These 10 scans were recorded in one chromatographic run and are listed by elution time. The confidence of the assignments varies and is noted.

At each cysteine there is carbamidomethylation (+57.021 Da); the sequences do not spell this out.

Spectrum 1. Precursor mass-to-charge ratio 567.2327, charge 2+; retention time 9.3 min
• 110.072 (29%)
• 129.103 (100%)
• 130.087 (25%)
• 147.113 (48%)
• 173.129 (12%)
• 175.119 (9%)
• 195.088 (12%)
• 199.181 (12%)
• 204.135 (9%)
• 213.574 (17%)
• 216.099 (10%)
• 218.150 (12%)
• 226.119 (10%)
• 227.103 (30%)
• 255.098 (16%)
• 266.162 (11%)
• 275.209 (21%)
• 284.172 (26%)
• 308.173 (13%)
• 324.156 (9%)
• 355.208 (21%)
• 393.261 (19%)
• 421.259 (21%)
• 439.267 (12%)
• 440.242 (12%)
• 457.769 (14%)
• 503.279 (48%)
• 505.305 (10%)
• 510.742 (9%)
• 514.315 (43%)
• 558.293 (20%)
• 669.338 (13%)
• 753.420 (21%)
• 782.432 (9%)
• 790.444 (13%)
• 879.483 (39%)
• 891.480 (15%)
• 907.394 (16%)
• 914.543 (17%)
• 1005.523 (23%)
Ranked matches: no peptide assigned

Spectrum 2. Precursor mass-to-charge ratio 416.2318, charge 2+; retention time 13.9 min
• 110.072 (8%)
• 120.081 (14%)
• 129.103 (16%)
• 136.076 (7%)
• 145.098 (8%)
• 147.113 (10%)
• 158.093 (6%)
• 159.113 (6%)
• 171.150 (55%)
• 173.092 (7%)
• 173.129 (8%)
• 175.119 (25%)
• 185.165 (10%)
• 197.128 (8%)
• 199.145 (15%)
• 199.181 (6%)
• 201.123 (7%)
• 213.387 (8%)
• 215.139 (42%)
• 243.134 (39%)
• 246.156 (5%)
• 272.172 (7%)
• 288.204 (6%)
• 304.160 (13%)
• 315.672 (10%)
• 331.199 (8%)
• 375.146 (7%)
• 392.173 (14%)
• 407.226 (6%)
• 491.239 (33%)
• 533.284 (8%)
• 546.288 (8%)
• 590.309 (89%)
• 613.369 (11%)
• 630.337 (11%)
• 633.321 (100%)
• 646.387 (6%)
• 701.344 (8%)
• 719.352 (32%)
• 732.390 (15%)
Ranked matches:
1. VVSLEER [0.90]
Peak annotations:
633.321  y5
171.150  a2
175.119  y1
199.145  b2
732.390  y6
304.160  y2
546.288  y4
158.093  y1-NH3
407.226  p-H2O++

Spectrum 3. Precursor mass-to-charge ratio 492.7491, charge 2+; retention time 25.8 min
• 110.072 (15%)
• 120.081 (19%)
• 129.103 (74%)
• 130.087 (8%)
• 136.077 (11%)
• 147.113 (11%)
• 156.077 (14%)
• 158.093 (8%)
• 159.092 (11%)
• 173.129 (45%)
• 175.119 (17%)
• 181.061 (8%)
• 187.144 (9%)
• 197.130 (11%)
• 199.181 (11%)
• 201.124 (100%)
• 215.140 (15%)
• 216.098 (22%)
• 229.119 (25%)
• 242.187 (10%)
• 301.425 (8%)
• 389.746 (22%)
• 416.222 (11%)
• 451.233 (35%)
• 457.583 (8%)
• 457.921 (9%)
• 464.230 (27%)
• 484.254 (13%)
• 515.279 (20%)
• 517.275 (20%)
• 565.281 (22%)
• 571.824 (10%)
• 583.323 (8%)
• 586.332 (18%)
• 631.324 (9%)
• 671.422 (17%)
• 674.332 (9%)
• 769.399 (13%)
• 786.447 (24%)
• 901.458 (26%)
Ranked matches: unidentified

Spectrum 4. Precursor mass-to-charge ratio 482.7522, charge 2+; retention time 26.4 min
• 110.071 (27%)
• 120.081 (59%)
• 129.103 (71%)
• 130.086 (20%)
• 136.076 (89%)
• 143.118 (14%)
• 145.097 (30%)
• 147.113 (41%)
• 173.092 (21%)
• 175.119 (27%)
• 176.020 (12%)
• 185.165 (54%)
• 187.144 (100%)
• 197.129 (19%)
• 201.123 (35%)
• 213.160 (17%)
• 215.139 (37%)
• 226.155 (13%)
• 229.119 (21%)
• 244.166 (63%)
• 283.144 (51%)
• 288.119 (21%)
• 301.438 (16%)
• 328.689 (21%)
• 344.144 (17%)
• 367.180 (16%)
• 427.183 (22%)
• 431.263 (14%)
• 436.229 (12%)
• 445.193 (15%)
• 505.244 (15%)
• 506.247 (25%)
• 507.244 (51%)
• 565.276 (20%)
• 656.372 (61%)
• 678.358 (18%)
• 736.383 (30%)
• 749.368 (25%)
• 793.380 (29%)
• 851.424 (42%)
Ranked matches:
1. IDDITYPK [0.85]
Peak annotations:
136.076  Imm-Y
129.103  y1-H2O
244.166  y2
851.424  y7
147.113  y1
201.123  a2
736.383  y6
229.119  b2
130.086  y1-NH3
344.144  b3
445.193  int DDIT
226.155  y2-H2O
Further peaks fit a co-eluting peptide: TADLEFGGR/2 at m/z 483.24, with b2 173.092, y1 175.119, b3 288.119, y4 436.229, y5 565.276, y6 678.358, y7 793.380

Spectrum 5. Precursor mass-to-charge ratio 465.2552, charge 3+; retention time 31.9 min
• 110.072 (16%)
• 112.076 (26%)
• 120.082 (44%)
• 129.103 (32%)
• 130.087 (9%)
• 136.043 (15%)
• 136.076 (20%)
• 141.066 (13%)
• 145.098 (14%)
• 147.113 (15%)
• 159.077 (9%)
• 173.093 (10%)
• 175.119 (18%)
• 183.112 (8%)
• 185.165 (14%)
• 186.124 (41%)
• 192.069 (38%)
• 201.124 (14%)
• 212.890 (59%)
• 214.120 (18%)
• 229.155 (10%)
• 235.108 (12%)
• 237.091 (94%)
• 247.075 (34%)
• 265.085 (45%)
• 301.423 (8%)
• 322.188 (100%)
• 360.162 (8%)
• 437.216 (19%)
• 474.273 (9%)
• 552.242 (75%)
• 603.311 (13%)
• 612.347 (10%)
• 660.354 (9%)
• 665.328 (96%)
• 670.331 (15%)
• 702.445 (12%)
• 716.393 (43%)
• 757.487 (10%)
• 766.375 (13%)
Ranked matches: unidentified

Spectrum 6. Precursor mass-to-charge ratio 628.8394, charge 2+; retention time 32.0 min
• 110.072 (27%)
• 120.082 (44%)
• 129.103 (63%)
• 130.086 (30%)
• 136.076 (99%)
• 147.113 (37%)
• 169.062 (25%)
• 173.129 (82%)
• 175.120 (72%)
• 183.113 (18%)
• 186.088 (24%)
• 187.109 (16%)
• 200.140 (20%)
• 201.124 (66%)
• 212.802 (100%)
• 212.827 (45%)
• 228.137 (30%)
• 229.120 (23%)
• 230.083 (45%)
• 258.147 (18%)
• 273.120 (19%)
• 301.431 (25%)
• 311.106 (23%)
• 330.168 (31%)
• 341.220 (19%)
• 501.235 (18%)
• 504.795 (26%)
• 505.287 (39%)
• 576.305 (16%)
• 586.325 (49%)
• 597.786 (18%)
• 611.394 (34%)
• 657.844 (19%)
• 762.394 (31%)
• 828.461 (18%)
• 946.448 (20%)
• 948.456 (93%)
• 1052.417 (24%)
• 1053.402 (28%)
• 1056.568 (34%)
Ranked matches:
1. TVEVLEPEVNK [0.80]
Peak annotations:
173.129  a2
201.124  b2
129.103  y1-H2O
586.325  y5
147.113  y1
1056.568  y9
330.168  b3
130.086  y1-NH3
183.113  b2-H2O
828.461  y7

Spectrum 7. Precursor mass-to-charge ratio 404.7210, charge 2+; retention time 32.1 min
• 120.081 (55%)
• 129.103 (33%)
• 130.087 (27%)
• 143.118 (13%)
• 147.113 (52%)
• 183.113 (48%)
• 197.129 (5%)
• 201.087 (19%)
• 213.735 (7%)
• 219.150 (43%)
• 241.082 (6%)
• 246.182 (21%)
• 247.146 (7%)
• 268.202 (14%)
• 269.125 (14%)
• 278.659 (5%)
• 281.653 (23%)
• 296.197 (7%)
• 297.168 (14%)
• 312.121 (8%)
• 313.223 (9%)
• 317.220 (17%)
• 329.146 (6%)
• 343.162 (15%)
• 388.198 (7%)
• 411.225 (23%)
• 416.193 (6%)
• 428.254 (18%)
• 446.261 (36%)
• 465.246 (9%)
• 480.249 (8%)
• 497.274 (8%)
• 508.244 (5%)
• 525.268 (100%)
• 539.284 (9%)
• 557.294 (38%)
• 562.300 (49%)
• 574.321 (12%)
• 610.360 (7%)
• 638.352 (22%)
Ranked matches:
1. VFPGNFK [0.35]
Peak annotations:
120.081  Imm-F
147.113  y1
562.300  y5
219.150  a2
129.103  y1-H2O
130.087  y1-NH3
281.653  y5++
269.125  int PGN
465.246  y4
247.146  b2
416.193  int FPGN

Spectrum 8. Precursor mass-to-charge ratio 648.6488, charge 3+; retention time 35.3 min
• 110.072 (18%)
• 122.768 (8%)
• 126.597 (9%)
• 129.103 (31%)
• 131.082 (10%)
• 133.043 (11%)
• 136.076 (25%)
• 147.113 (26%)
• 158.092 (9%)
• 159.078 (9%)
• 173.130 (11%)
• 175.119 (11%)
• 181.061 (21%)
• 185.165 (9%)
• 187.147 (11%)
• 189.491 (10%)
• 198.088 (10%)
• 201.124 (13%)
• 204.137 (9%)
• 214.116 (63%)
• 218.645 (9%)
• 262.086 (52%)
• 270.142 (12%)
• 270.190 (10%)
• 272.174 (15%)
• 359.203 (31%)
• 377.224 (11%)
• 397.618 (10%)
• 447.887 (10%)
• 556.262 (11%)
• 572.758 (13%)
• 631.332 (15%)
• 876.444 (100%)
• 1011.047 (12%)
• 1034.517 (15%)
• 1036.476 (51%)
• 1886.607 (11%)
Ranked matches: not identified

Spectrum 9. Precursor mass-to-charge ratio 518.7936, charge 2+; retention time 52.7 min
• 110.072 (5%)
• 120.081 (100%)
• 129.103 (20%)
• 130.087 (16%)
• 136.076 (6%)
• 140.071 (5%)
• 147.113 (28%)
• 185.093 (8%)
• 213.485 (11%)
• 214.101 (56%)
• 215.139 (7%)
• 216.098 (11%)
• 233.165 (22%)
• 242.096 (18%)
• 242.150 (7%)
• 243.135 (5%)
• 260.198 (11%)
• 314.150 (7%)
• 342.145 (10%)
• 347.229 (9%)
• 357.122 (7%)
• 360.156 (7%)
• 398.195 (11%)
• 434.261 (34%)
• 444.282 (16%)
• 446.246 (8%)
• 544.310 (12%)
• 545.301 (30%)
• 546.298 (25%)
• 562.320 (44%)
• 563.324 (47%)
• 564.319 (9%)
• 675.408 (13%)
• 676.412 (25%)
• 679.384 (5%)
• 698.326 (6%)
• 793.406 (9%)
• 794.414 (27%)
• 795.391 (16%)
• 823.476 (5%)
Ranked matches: unidentified

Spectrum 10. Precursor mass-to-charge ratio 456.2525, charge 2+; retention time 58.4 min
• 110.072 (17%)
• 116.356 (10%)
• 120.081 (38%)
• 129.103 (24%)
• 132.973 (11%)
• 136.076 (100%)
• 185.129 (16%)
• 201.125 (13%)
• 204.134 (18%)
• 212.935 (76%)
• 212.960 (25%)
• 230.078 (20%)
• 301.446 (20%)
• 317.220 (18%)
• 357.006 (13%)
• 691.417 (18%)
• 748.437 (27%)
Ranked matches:
1. YGFNILGK [0.90]
Peak annotations:
136.076  Imm-Y
120.081  Imm-F
748.437  y7
129.103  y1-H2O
317.220  y3
691.417  y6
204.134  y2

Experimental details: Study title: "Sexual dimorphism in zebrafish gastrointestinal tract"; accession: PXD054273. The sample under study is from Danio rerio. GI tract homogenized in 1% SDS with sonication; proteins run ~2 cm into 12% SDS-PAGE, in-gel reduction, alkylation and trypsin digestion; peptides extracted with formic acid/acetonitrile; label-free LC-MS/MS on Q Exactive HF. The sample: material: gastrointestinal tract. Proteins were proteolysed with trypsin. Spectra from Q Exactive HF, fragmentation method HCD.